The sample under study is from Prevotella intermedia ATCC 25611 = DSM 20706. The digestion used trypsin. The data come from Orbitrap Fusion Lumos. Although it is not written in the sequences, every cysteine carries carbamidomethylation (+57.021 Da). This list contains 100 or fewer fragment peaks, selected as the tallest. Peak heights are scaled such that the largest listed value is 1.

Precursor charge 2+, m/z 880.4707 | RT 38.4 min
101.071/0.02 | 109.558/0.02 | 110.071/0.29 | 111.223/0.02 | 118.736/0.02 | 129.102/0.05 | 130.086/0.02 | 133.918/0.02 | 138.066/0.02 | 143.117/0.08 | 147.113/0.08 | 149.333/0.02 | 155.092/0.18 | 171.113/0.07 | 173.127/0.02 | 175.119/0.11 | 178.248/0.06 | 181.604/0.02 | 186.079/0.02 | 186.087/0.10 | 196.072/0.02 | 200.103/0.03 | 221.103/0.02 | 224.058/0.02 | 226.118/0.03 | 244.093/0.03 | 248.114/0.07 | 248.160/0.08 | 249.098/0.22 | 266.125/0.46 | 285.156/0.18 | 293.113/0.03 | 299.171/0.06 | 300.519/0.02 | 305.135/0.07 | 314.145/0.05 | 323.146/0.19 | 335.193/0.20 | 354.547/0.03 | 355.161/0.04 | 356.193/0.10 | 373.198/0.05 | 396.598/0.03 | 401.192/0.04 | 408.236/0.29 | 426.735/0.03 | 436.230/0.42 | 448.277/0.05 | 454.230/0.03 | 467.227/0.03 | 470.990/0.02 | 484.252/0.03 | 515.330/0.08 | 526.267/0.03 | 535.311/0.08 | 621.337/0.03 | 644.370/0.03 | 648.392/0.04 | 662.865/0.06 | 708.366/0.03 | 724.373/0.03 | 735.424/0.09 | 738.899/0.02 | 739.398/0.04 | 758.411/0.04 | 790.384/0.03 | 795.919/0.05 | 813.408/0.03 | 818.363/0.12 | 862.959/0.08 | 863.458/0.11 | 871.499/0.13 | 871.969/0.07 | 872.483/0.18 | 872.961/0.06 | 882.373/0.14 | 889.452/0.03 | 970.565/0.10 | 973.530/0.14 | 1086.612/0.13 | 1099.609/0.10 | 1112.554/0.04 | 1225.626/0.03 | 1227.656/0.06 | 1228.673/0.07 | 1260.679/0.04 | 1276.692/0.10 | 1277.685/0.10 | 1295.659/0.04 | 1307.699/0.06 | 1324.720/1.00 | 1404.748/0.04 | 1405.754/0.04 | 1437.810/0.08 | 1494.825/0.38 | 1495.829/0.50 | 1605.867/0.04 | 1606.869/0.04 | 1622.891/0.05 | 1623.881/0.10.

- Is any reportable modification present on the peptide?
  Yes, oxidation to kynurenine on W6.

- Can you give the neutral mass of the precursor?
  1758.927 Da [(m/z − 1.00728) × 2].

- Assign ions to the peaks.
  147.11	y1 +K
248.16	y2 +T
335.19	y3 +S
448.28	y4 +I
535.31	y5 +S
648.39	y6 +L
735.42	y7 +S
872.48	y8 +H
973.53	y9 +T
1086.61	y10 +L
1276.69	y11 +W[Trp->Kynurenin]
1404.75	y12 +Q
171.11	b2 +GL
285.16	b3 +N
356.19	b4 +A
484.25	b5 +Q
1112.55	b10
1225.63	b11 +L
129.10	y1-H2O
130.09	y1-NH3
467.23	b5-NH3
143.12	a2
299.17	LNA internal
314.15	NAQ internal
101.07	imm(Q)
110.07	imm(H)
1277.69	y11+i
1405.75	y12+i

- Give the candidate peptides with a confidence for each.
  GLNAQW[Trp->Kynurenin]LTHSLSISTK - 90%
Likely interfering peptide: HQGLPQEVLNENLLR, 2+, precursor 880.48. Ions: y1 175.12, b2 266.13, b3 323.15, b4 436.23, y4 515.33, y5 644.37, y6 758.41, b7 790.38, y7 871.50, b8 889.45, y8 970.57, y9 1099.61, y11 1324.72, y12 1437.81, y13 1494.83, y14 1622.89